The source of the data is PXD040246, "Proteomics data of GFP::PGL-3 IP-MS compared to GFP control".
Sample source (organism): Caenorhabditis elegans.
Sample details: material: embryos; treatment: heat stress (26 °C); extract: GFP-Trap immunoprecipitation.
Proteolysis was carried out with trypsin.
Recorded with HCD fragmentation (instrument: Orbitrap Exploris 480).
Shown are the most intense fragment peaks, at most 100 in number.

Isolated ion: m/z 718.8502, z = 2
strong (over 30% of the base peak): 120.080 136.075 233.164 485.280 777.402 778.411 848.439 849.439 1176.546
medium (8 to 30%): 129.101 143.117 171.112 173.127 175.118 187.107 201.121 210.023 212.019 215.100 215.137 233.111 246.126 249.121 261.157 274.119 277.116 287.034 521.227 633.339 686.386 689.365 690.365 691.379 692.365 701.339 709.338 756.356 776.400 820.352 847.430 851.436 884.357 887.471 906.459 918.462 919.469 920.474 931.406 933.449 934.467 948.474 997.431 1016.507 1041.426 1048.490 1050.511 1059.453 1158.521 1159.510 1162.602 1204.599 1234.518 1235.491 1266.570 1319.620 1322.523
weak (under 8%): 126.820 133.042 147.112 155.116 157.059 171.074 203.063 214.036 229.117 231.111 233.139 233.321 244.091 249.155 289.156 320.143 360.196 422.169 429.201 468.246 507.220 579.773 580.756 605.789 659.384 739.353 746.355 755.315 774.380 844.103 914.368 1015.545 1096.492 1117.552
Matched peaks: y2 at 233.111, y3 at 320.143, y8 at 933.449, y9 at 1048.490, y10 at 1176.546, b2 at 261.157, b6 at 774.380, b7 at 887.471, b8 at 1016.507, b9 at 1117.552, b10 at 1204.599, b11 at 1319.620, y2-H2O at 215.100, y10-H2O at 1158.521, y10-NH3 at 1159.510, y10-H2O^2 at 579.773, a2 at 233.164, immonium F at 120.080
Assignment: FIQDNRLETSDV
Estimated probability: 90%
Next best: -
Calculated mass: 1435.6943 Da | Bond coverage: 9 of 11 | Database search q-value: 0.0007 | Taxon: Caenorhabditis elegans | Precursor neutral mass: 1435.686 Da | Residues whose order the peaks leave open: F1-I2, N5-R6